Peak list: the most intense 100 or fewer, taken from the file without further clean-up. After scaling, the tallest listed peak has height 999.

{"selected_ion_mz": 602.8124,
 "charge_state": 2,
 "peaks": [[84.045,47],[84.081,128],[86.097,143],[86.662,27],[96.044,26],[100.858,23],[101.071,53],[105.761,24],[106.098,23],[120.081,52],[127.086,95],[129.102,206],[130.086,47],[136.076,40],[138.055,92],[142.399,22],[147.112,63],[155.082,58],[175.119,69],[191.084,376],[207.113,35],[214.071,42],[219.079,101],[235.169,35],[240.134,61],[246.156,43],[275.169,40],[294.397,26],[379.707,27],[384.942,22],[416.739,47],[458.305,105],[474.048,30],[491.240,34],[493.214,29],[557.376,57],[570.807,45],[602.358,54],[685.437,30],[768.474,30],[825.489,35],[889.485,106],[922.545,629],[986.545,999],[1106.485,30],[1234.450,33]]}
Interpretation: M(+15.99)APGM(+15.99)QVLVAR
Confidence: secure, 99%
Modified residues: oxidation on M1 and oxidation on M5
Elemental formula: C50H89N15O15S2
Share of listed intensity explained: 67%
Neutral mass: 1203.610 Da
Residues the ladder does not order: M1-A2, L8-V9
Fragment assignments:
- 84.05: imm Q-17
- 86.10: imm L/I
- 101.07: imm Q
- 155.08: b(2)-64
- 175.12: y(1)
- 191.08: a(2)
- 219.08: b(2)
- 246.16: y(2)
- 416.74: y(7)^2
- 458.31: y(4)
- 557.38: y(5)
- 685.44: y(6)
- 768.47: y(7)-64
- 825.49: y(8)-64
- 889.49: y(8)
- 922.55: y(9)-64
- 986.55: y(9)

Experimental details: Source organism: Flavobacterium johnsoniae. Sample conditions: strain: CJ1827 (streptomycin-resistant derivative of ATCC 17061); material: cell lysate; medium: Casitone Yeast Extract (CYE); extract: anti-GFP co-immunoprecipitation after DSSO cross-linking. enzyme=trypsin. The peptides were measured on Q Exactive Plus. Fragments with a clear isotope pattern were recalculated as singly charged ions.